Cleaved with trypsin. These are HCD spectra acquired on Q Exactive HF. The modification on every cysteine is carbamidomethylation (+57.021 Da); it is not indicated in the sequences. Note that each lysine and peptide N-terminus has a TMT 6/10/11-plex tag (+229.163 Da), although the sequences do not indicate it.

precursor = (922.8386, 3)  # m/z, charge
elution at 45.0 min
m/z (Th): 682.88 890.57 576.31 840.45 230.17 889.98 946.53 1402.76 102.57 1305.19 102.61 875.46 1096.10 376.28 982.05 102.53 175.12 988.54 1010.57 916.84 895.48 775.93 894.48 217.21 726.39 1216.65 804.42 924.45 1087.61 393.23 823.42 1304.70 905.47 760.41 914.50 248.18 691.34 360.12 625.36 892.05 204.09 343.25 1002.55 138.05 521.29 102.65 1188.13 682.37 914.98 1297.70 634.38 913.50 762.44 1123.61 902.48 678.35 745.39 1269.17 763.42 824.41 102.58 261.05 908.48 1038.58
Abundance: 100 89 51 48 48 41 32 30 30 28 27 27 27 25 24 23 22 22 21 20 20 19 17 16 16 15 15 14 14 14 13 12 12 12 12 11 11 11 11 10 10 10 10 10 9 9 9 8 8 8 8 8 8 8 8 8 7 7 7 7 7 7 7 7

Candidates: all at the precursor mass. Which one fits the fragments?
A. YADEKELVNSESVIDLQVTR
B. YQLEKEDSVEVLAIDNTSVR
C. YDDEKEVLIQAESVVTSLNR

YQLEKEDSVEVLAIDNTSVR, labeled B. b and y ions matched to peaks: 3 for A, 25 for B and 2 for C.

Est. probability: 99%
Assignments:
682.88: b7(2+)
576.31: y5
840.45: b10(2+)
230.17: tag ion
889.98: b11(2+)
946.53: b12(2+)
1402.76: y13
875.46: y8
1096.10: b15(2+)
982.05: b13(2+)
175.12: y1
988.54: y9
916.84: prec-H2O(3+)
775.93: b9(2+)
726.39: b8(2+)
1216.65: y11
804.42: y7
1087.61: y10
393.23: b1
691.34: y6
625.36: b6(2+)
1002.55: y16(2+)
521.29: b2
1297.70: y12-H2O
634.38: b3
1123.61: y18(2+)
763.42: b4
1038.58: b14(2+)